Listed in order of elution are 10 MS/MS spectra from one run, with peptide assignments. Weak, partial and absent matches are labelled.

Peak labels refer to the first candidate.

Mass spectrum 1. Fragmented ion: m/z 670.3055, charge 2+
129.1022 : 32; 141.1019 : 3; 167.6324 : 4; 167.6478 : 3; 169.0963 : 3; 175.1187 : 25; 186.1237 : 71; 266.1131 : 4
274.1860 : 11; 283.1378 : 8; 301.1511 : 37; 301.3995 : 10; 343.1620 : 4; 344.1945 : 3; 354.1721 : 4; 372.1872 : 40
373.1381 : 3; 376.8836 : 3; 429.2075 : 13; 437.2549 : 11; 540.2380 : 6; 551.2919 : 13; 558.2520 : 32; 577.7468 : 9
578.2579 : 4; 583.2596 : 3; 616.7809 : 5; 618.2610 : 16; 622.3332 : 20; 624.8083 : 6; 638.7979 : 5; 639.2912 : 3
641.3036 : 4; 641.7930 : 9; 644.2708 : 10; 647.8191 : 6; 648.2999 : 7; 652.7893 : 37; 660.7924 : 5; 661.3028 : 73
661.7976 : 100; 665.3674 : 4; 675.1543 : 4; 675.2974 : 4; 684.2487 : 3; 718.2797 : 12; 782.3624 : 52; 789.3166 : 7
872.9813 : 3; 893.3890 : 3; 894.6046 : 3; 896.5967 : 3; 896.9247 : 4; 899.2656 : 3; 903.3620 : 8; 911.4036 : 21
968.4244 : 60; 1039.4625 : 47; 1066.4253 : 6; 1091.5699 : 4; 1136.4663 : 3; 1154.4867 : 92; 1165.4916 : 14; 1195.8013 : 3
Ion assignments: 175.1187 y1 +R, 274.1860 y2 +V, 437.2549 y3 +Y, 551.2919 y4 +N, 622.3332 y5 +A, 782.3624 y6 +C[+57.0215], 911.4036 y7 +E, 968.4244 y8 +G, 1039.4625 y9 +A, 1154.4867 y10 +D, 577.7468 y10²⁺, 641.7930 y11²⁺ +K, 186.1237 b2 +GK, 301.1511 b3 +D, 372.1872 b4 +A, 429.2075 b5 +G, 558.2520 b6 +E, 718.2797 b7 +C[+57.0215], 789.3166 b8 +A, 903.3620 b9 +N, 1066.4253 b10 +Y, 1165.4916 b11 +V, 893.3890 y7-H2O, 1136.4663 y10-H2O, 169.0963 b2-NH3, 283.1378 b3-H2O, 354.1721 b4-H2O, 540.2380 b6-H2O, 344.1945 a4, 661.3028 precursor-H2O²⁺, 661.7976 precursor-NH3²⁺, 373.1381 DAGE internal
Best candidate: GKDAGEC[+57.0215]ANYVR
ID confidence: very strong
Modified residues: carbamidomethylation on C7
Backbone bonds with an ion: 11 of 11
Residues the ladder does not order: none

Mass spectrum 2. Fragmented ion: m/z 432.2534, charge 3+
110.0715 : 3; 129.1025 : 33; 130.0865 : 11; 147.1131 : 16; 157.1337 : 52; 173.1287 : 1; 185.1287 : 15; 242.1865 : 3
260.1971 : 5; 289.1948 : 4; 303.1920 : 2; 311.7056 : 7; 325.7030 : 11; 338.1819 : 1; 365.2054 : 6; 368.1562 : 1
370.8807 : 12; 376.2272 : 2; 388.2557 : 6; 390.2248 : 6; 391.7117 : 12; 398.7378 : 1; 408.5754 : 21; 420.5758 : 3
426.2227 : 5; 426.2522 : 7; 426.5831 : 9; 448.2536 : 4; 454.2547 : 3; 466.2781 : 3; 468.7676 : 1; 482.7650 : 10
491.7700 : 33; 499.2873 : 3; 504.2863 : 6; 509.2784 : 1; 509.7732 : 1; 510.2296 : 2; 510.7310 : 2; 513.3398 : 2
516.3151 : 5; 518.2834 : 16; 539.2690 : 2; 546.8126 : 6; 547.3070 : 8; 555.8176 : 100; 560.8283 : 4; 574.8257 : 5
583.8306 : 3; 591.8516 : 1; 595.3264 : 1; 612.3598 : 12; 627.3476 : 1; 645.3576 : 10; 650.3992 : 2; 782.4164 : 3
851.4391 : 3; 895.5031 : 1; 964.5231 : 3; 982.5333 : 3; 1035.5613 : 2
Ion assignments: 147.1131 y1 +K, 260.1971 y2 +L, 388.2557 y4 +GA, 516.3151 y5 +Q, 645.3576 y6 +E, 782.4164 y7 +H, 391.7117 y7²⁺, 895.5031 y8 +L, 448.2536 y8²⁺, 982.5333 y9 +S, 491.7700 y9²⁺, 555.8176 y10²⁺ +K, 370.8807 y10³⁺, 612.3598 y11²⁺ +L, 408.5754 y11³⁺, 185.1287 b2 +AL, 513.3398 b5 +KSL, 650.3992 b6 +H, 325.7030 b6²⁺, 390.2248 b7²⁺ +E, 454.2547 b8²⁺ +Q, 964.5231 b9 +G, 482.7650 b9²⁺, 1035.5613 b10 +A, 518.2834 b10²⁺, 574.8257 b11²⁺ +L, 129.1025 y1-H2O, 130.0865 y1-NH3, 242.1865 y2-H2O, 499.2873 y5-NH3, 627.3476 y6-H2O, 546.8126 y10-H2O²⁺, 547.3070 y10-NH3²⁺, 509.2784 b10-H2O²⁺, 509.7732 b10-NH3²⁺, 157.1337 a2, 426.2522 precursor-H2O³⁺, 426.5831 precursor-NH3³⁺, 338.1819 SLH internal, 466.2781 KSLH internal, 110.0715 imm. H
Best candidate: ALKSLHEQGALK
ID confidence: very strong
Modified residues: none
Backbone bonds with an ion: 11 of 11
Residues the ladder does not order: none

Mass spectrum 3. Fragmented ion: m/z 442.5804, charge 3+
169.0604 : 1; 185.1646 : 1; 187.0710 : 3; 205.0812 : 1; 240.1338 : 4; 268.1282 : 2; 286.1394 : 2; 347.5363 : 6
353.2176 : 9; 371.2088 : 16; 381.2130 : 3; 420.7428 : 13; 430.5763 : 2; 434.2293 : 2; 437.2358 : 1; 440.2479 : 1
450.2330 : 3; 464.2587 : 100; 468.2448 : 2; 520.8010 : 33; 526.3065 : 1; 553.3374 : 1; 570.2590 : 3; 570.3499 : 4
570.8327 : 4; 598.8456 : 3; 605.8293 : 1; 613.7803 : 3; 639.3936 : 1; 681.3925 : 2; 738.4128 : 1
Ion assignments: 371.2088 y6²⁺, 420.7428 y7²⁺ +V, 464.2587 y8²⁺ +S, 520.8010 y9²⁺ +I, 347.5363 y9³⁺, 598.8456 y11²⁺ +GV, 187.0710 b2 +EG, 286.1394 b3 +V, 169.0604 b2-H2O, 268.1282 b3-H2O, 381.2130 b4-H2O, 468.2448 b5-H2O
Best candidate: EGVISVPRQQGR
ID confidence: very strong
Modified residues: none
Backbone bonds with an ion: 6 of 11
Residues the ladder does not order: P7-R12

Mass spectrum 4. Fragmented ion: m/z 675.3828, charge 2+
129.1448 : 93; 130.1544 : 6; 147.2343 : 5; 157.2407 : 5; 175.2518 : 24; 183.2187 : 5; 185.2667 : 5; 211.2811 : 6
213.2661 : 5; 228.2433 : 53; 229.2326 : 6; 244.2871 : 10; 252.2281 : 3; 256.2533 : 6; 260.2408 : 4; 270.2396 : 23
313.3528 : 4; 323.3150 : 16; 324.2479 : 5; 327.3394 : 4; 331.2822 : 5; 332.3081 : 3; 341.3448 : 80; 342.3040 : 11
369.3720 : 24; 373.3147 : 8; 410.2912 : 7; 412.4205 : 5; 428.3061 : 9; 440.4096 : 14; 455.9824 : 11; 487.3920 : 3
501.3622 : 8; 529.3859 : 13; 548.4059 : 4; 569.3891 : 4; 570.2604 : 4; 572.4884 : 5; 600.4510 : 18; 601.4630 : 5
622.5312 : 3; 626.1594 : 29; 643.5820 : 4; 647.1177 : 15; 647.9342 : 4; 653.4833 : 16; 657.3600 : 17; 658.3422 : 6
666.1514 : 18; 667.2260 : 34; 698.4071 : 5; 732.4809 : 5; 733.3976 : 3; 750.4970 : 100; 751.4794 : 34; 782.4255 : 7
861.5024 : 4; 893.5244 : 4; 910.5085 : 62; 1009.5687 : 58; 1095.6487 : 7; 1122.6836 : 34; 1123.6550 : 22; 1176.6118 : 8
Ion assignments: 1009.5687 b9, 733.3976 y7-NH3
Best candidate: VKIVC[+57.0215]PPQSPPK
ID confidence: weak

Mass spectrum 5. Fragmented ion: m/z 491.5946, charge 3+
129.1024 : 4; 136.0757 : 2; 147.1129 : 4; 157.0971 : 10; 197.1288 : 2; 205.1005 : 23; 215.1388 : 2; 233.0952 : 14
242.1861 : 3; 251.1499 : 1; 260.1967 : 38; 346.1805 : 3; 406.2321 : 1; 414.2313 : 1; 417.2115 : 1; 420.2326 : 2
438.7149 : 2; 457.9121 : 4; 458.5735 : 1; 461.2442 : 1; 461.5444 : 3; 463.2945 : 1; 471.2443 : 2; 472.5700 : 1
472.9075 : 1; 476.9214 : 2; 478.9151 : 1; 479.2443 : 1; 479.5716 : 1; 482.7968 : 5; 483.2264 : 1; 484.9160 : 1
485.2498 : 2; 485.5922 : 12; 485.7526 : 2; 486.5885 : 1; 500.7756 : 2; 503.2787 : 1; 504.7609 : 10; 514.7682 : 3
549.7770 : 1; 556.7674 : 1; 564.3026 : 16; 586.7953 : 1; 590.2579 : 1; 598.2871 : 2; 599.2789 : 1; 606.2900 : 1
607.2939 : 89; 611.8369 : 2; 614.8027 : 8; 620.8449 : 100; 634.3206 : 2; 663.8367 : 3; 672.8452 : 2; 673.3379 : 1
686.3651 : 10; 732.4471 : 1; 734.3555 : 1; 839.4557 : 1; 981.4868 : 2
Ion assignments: 147.1129 y1 +K, 260.1967 y2 +L, 503.2787 y4 +QD, 634.3206 y5 +M, 514.7682 y8²⁺ +RTH, 564.3026 y9²⁺ +V, 620.8449 y10²⁺ +L, 414.2313 y10³⁺, 686.3651 y11²⁺ +M, 457.9121 y11³⁺, 233.0952 b2 +TM, 346.1805 b3 +L, 839.4557 b7, 420.2326 b7²⁺, 485.7526 b8²⁺ +M, 549.7770 b9²⁺ +Q, 607.2939 b10²⁺ +D, 663.8367 b11²⁺ +L, 129.1024 y1-H2O, 242.1861 y2-H2O, 611.8369 y10-H2O²⁺, 598.2871 b10-H2O²⁺, 205.1005 a2, 485.5922 precursor-H2O³⁺
Best candidate: TMLVRTHMQDLK
ID confidence: very strong
Modified residues: none
Backbone bonds with an ion: 9 of 11
Residues the ladder does not order: R5-H7

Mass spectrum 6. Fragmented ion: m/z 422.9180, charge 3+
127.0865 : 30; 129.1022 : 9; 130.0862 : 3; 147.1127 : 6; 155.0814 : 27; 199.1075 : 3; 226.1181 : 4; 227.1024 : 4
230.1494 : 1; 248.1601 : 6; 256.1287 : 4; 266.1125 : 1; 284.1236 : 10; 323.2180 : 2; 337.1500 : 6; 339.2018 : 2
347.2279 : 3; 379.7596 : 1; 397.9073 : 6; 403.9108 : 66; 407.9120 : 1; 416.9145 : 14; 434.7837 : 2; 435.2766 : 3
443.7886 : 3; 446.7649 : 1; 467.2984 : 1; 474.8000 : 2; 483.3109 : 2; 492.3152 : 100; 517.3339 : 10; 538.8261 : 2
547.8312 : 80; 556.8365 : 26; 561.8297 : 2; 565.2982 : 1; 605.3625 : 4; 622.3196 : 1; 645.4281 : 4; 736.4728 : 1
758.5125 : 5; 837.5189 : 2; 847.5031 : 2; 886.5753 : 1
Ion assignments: 147.1127 y1 +K, 248.1601 y2 +T, 347.2279 y3 +V, 517.3339 y5 +GI, 645.4281 y6 +K, 323.2180 y6²⁺, 758.5125 y7 +L, 379.7596 y7²⁺, 886.5753 y8 +Q, 443.7886 y8²⁺, 492.3152 y9²⁺ +P, 556.8365 y10²⁺ +E, 605.3625 y11²⁺ +P, 403.9108 y11³⁺, 155.0814 b2 +GP, 284.1236 b3 +E, 622.3196 b6 +PQL, 129.1022 y1-H2O, 130.0862 y1-NH3, 230.1494 y2-H2O, 434.7837 y8-H2O²⁺, 435.2766 y8-NH3²⁺, 483.3109 y9-H2O²⁺, 547.8312 y10-H2O²⁺, 266.1125 b3-H2O, 127.0865 a2, 256.1287 a3, 416.9145 precursor-H2O³⁺, 199.1075 PE-CO internal, 226.1181 PQ internal, 227.1024 PE internal, 339.2018 PQL internal, 467.2984 PQLK internal, 565.2982 PEPQL internal
Best candidate: GPEPQLKGIVTK
ID confidence: very strong
Modified residues: none
Backbone bonds with an ion: 10 of 11
Residues the ladder does not order: G8-I9

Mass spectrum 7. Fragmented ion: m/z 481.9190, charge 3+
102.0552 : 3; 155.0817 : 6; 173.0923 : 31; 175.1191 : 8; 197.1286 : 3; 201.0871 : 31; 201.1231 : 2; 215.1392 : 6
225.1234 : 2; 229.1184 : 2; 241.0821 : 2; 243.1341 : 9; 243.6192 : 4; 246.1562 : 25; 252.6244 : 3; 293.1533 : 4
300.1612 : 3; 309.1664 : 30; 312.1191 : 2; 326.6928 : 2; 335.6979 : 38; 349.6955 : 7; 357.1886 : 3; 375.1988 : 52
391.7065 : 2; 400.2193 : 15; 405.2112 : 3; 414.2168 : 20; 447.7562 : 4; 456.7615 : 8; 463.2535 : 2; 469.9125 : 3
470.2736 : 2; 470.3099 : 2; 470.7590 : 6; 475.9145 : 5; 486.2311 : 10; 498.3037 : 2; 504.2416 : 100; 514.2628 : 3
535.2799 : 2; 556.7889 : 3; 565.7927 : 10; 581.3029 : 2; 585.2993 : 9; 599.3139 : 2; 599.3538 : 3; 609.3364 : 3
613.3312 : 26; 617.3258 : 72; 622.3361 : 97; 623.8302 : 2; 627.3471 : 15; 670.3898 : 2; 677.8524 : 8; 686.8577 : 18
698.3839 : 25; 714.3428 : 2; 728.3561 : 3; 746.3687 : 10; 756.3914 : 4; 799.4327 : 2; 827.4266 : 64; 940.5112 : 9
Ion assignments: 175.1191 y1 +R, 246.1562 y2 +A, 375.1988 y3 +E, 504.2416 y4 +E, 252.6244 y4²⁺, 617.3258 y5 +L, 309.1664 y5²⁺, 746.3687 y6 +E, 565.7927 y9²⁺ +RDL, 622.3361 y10²⁺ +L, 686.8577 y11²⁺ +E, 201.0871 b2 +AE, 470.2736 b4 +LR, 585.2993 b5 +D, 293.1533 b5²⁺, 698.3839 b6 +L, 349.6955 b6²⁺, 827.4266 b7 +E, 414.2168 b7²⁺, 940.5112 b8 +L, 470.7590 b8²⁺, 535.2799 b9²⁺ +E, 357.1886 y3-H2O, 486.2311 y4-H2O, 243.6192 y4-H2O²⁺, 599.3139 y5-H2O, 300.1612 y5-H2O²⁺, 728.3561 y6-H2O, 556.7889 y9-H2O²⁺, 613.3312 y10-H2O²⁺, 677.8524 y11-H2O²⁺, 405.2112 b7-H2O²⁺, 173.0923 a2, 670.3898 a6, 799.4327 a7, 475.9145 precursor-H2O³⁺, 201.1231 DL-CO internal, 215.1392 EL-CO internal, 225.1234 EL-H2O internal, 229.1184 DL internal, 243.1341 EL internal, 498.3037 LRDL internal, 514.2628 ELRD internal, 102.0552 imm. E
Best candidate: AELRDLELEEAR
ID confidence: very strong
Modified residues: none
Backbone bonds with an ion: 11 of 11
Residues the ladder does not order: none

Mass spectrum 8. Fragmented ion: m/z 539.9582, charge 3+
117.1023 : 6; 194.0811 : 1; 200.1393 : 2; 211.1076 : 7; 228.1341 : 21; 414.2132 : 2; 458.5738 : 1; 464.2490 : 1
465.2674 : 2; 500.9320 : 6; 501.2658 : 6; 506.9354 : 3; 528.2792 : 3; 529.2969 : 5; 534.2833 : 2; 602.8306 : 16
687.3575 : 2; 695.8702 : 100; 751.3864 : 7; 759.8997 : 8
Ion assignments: 465.2674 y7²⁺, 529.2969 y8²⁺ +Q, 602.8306 y9²⁺ +F, 695.8702 y10²⁺ +W, 464.2490 y10³⁺, 759.8997 y11²⁺ +Q, 506.9354 y11³⁺, 228.1341 b2 +VQ, 414.2132 b3 +W, 687.3575 y10-NH3²⁺, 751.3864 y11-NH3²⁺, 211.1076 b2-NH3, 200.1393 a2, 534.2833 precursor-NH3³⁺
Best candidate: VQWFQQQTLQRR
ID confidence: strong
Modified residues: none
Backbone bonds with an ion: 5 of 11
Residues the ladder does not order: Q6-R12

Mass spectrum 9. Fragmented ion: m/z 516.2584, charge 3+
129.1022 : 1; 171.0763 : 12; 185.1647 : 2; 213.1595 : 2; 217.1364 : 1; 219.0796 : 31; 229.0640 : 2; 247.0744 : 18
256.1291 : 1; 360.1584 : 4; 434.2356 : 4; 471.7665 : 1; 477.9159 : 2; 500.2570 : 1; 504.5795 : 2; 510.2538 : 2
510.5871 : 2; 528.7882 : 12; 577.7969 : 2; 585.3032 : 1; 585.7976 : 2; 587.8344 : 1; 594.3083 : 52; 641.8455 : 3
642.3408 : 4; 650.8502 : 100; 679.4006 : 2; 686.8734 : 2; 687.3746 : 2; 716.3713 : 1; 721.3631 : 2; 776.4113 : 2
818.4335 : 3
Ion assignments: 471.7665 y7²⁺, 528.7882 y8²⁺ +N, 594.3083 y9²⁺ +M, 650.8502 y10²⁺ +L, 434.2356 y10³⁺, 716.3713 y11²⁺ +M, 477.9159 y11³⁺, 247.0744 b2 +DM, 360.1584 b3 +L, 129.1022 y1-H2O, 585.7976 y9-NH3²⁺, 642.3408 y10-NH3²⁺, 229.0640 b2-H2O, 219.0796 a2, 510.2538 precursor-H2O³⁺, 510.5871 precursor-NH3³⁺
Best candidate: DMLMNQLRHNFK
ID confidence: strong
Modified residues: none
Backbone bonds with an ion: 5 of 11
Residues the ladder does not order: Q6-K12

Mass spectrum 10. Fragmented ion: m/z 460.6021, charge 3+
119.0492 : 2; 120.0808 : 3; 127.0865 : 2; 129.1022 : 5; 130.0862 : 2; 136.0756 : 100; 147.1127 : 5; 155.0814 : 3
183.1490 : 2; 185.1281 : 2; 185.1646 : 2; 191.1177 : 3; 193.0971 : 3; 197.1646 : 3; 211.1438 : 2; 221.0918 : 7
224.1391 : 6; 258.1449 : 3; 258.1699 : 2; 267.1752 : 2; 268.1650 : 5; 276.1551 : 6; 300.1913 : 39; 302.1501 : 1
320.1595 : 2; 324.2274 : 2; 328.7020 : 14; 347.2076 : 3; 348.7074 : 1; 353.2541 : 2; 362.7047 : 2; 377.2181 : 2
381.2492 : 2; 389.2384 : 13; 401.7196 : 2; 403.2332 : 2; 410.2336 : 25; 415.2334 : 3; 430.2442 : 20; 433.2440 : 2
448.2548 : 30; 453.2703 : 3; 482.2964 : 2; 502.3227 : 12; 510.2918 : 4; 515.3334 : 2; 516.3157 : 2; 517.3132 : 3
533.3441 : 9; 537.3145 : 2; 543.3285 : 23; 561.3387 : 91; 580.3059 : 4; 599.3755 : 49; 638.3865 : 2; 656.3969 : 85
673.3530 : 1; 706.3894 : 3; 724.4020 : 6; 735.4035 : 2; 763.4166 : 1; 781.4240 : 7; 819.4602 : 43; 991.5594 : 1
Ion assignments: 147.1127 y1 +K, 276.1551 y2 +E, 389.2384 y3 +L, 502.3227 y4 +L, 599.3755 y5 +P, 300.1913 y5²⁺, 656.3969 y6 +G, 328.7020 y6²⁺, 819.4602 y7 +Y, 410.2336 y7²⁺, 347.2076 b3 +KFA, 448.2548 b4 +T, 561.3387 b5 +I, 724.4020 b6 +Y, 362.7047 b6²⁺, 781.4240 b7 +G, 991.5594 b9 +PL, 129.1022 y1-H2O, 130.0862 y1-NH3, 258.1449 y2-H2O, 638.3865 y6-H2O, 401.7196 y7-NH3²⁺, 430.2442 b4-H2O, 543.3285 b5-H2O, 706.3894 b6-H2O, 763.4166 b7-H2O, 533.3441 a5, 127.0865 GP-CO internal, 155.0814 GP internal, 183.1490 PL-CO internal, 193.0971 YG-CO internal, 211.1438 PL internal, 221.0918 YG internal, 268.1650 GPL internal, 302.1501 FAT-H2O internal, 320.1595 FAT internal, 324.2274 PLL internal, 381.2492 GPLL internal, 433.2440 FATI internal, 453.2703 PLLE internal, 120.0808 imm. F, 136.0756 imm. Y
Best candidate: KFATIYGPLLEK
ID confidence: very strong
Modified residues: none
Backbone bonds with an ion: 9 of 11
Residues the ladder does not order: K1-A3

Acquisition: Recorded for this sample: run type: standard. Which fragmentation method? HCD. Origin: chemical peptide synthesis.